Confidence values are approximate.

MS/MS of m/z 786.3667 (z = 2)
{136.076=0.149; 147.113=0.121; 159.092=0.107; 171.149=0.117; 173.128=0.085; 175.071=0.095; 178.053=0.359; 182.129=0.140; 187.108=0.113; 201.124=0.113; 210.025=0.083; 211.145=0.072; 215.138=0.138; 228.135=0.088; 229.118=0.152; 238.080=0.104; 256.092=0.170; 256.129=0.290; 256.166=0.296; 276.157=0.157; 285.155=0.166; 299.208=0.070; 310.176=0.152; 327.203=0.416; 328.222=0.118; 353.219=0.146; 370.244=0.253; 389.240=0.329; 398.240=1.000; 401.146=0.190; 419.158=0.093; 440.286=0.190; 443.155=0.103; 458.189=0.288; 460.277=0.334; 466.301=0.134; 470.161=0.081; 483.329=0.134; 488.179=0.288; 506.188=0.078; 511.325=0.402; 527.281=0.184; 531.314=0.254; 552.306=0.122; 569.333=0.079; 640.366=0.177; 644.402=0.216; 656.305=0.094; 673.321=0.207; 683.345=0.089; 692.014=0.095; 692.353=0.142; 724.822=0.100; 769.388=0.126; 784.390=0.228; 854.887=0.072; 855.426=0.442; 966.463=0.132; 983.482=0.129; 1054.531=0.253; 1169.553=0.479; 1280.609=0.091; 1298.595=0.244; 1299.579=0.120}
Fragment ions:
  1169.55 y10
  855.43 y7
  256.13 b3-H2O
  1054.53 y9
  1298.60 y11
  784.39 y6
  310.18 y2
  136.08 imm Y
  966.46 y8-NH3
  983.48 y8
  552.31 y4
  147.11 y1
  175.07 b2
  683.35 y5
Sequence: SSVEDAQATMELYK (0.99)
Calculated mass: 1570.7185 Da; Precursor error: +0.2 ppm; Explained intensity: 24%; Bond coverage: 11 of 13; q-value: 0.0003; Protein match: Interferon-stimulated 20 kDa exonuclease-like 2 (Isg20l2, Q3U1G5); Location: 338-351; Species: Mus musculus; Measured neutral mass: 1570.719 Da; Termini: one end was not made by the enzyme; Order not fixed by the main ion series: E11-L12

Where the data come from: The sample was taken from Mus musculus. Sample conditions: strain: EGFP-SSC cell line; material: spermatogonial stem cell lysate; treatment: H3K9me2 peptide bait; time: 48 h differentiation co-culture; extract: biotin-streptavidin peptide pull-down, on-bead digest. Protein digestion was performed with trypsin. Instrument: Orbitrap Fusion Lumos. The software merged each recognised isotope cluster into one peak at charge 1.